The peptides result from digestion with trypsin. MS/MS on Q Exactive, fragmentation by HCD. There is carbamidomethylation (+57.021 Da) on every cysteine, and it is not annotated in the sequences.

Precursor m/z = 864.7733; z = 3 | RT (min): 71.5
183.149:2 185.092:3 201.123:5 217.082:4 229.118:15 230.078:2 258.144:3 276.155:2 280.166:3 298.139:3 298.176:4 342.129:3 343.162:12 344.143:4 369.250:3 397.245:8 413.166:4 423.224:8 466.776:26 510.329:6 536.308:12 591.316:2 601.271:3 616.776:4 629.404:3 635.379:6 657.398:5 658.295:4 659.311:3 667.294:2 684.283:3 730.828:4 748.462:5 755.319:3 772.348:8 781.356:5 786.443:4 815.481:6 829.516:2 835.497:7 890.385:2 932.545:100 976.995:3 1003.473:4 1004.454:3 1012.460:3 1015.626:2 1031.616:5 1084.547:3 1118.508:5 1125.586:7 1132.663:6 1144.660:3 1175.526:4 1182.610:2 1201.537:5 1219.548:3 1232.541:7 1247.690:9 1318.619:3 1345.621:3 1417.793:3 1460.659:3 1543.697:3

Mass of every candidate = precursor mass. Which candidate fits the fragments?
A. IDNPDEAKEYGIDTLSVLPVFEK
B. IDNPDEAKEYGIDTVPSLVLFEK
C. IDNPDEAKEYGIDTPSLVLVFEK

Answer: B (IDNPDEAKEYGIDTVPSLVLFEK).

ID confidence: very high, 99%
Annotated peaks: {"185.092": "PS internal", "201.123": "a2", "217.082": "DT internal", "229.118": "b2", "230.078": "DN internal", "258.144": "y2-H2O", "276.155": "y2", "280.166": "TVP-H2O internal", "298.176": "TVP internal", "342.129": "PDE internal", "343.162": "b3", "397.245": "VPSL internal", "413.166": "PDEA internal", "423.224": "y3", "466.776": "y8++", "510.329": "PSLVL internal", "536.308": "y4", "616.776": "b11++", "635.379": "y5", "657.398": "PSLVLF internal", "684.283": "b6", "730.828": "b13++", "748.462": "y6", "755.319": "b7", "772.348": "b14-H2O++", "781.356": "b14++", "835.497": "y7", "932.545": "y8", "1012.460": "b9", "1031.616": "y9", "1125.586": "y20++", "1132.663": "y10", "1175.526": "b10", "1182.610": "y21++", "1232.541": "b11", "1247.690": "y11", "1345.621": "b12", "1417.793": "y13", "1460.659": "b13", "1543.697": "b14-H2O"}